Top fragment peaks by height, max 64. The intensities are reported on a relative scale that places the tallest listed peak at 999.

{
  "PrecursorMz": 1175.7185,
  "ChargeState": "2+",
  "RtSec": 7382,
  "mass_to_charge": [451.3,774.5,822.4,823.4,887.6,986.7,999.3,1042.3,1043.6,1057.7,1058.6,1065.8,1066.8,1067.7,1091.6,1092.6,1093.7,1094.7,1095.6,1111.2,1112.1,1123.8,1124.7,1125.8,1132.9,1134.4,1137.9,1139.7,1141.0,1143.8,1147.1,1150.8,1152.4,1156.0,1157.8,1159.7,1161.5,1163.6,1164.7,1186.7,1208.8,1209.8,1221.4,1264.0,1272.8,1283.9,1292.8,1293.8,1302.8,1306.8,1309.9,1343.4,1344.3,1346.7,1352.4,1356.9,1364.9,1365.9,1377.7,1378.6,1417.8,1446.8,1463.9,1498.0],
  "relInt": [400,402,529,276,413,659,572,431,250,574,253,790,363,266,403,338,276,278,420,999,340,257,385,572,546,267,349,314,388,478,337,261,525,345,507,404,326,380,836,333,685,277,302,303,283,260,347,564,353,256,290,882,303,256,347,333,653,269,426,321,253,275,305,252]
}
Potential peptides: {"[+304.2071]-IEQVIVAEPGAVLLYK[+304.2071]": "good"}
Mass error: +2.4 ppm | Bonds covered: 7 of 15 | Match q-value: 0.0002 | Protein: Conserved oligomeric Golgi complex subunit 6 (COG6, Q9Y2V7) | Protein positions: 361-376 | Protein's organism: Homo sapiens | Order not fixed by the main ion series: I1-V4, G10-Y15
Identified fragments: y1 (451.3) | b4 (774.5) | b5 (887.6) | b6 (986.7) | b7 (1057.7) | b7 M+1 (1058.6) | y7 (1067.7) | y8 (1164.7) | b8 (1186.7) | b9 (1283.9) | y9 (1293.8) | y10 (1364.9) | y10 M+1 (1365.9) | y11-NH3 (1446.8) | y11 (1463.9)

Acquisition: Biological source: Homo sapiens. Recorded for this sample: strain: HEK293T; material: cultured cells; extract: AHA-labelled newly synthesized proteins, streptavidin enrichment. Proteolysis: trypsin. Acquisition details: instrument Orbitrap Fusion Lumos, fragmentation CID. Fragments were measured at unit resolution, so match them within 0.5 m/z.